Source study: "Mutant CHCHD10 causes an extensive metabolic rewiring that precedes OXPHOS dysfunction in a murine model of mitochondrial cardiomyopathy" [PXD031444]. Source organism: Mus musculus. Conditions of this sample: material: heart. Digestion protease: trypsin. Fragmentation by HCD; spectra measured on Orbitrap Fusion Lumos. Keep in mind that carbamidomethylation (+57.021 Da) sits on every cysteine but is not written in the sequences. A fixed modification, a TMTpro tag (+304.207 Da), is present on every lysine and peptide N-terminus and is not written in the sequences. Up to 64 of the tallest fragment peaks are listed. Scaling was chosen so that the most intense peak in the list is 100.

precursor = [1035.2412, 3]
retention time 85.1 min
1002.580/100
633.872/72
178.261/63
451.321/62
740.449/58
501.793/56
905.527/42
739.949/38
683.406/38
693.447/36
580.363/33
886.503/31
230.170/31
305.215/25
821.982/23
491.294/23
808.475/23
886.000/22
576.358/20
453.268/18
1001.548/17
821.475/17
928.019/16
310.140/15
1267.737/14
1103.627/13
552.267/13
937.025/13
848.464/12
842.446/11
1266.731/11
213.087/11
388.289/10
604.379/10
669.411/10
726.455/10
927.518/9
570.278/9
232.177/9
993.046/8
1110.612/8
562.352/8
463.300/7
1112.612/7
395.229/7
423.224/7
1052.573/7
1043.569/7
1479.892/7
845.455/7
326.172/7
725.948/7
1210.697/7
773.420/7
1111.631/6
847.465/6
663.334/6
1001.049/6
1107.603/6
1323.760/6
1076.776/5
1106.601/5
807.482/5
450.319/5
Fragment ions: 451.321 y1 +K | 580.363 y2 +E | 693.447 y3 +L | 808.475 y4 +D | 905.527 y5 +P | 453.268 y5++ | 1002.580 y6 +P | 501.793 y6++ | 1103.627 y7 +T | 491.294 b1 +W | 604.379 b2 +L | 576.358 b4++ +KD | 1266.731 b5 +D | 633.872 b5++ | 683.406 b6++ +V | 739.949 b7++ +L | 821.475 b8++ +Y | 886.000 b9++ +E | 1001.049 b11++ +TE | 562.352 y2-H2O | 927.518 b10-H2O++ | 928.019 b10-NH3++ | 463.300 a1 | 213.087 internal PD | 310.140 internal PPD | 326.172 internal PDL | 423.224 internal PPDL | 552.267 internal PPDLE | 305.215 whole tag | 740.449 b7++ isotope | 821.982 b8++ isotope | 886.503 b9++ isotope | 1267.737 b5 isotope
Plausible peptides:
  WLKDDVLYETETPPDLEK (confidence 99%)
Formula: C124[13C]21H226N24[15N]6O43 | Calculated mass: 3102.6947 Da | Error: +2.3 ppm | Explained intensity: 73% | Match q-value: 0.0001 | Species: Mus musculus | Observed mass: 3102.702 Da | Order taken from the database: K3-D4, T10-E11